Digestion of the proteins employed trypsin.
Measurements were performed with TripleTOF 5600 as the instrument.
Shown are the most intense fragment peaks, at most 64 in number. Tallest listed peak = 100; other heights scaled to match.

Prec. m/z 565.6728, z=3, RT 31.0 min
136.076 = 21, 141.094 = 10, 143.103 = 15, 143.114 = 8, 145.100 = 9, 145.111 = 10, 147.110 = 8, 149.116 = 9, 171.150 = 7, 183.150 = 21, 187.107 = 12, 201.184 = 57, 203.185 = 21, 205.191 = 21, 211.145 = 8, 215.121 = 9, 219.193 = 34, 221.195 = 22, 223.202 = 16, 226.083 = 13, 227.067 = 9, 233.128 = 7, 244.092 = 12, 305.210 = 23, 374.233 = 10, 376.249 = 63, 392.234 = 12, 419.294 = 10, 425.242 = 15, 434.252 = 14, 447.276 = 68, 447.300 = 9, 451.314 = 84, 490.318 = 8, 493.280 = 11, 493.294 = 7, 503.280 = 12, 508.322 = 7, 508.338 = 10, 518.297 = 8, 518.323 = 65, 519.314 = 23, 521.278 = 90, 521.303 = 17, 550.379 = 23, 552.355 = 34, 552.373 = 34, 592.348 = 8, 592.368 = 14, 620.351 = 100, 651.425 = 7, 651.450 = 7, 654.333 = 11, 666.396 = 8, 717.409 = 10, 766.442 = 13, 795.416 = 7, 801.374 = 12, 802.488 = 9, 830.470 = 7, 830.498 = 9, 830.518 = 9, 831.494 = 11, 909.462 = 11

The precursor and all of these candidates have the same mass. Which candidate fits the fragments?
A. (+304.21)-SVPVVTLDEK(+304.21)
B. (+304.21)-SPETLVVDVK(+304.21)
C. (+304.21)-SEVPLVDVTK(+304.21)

(+304.21)-SEVPLVDVTK(+304.21) (C). Matches among the b and y ions: 1 for A, 2 for B and 7 for C.

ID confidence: secure
Assigned peaks:
y1 451.31
y2 552.37
y3 651.43
y4 766.44
b1 392.23
b2 521.28
b3 620.35
b4 717.41
b5 830.50
b2-18 503.28
a2 493.29
a3 592.37
a5 802.49
intact tag 305.21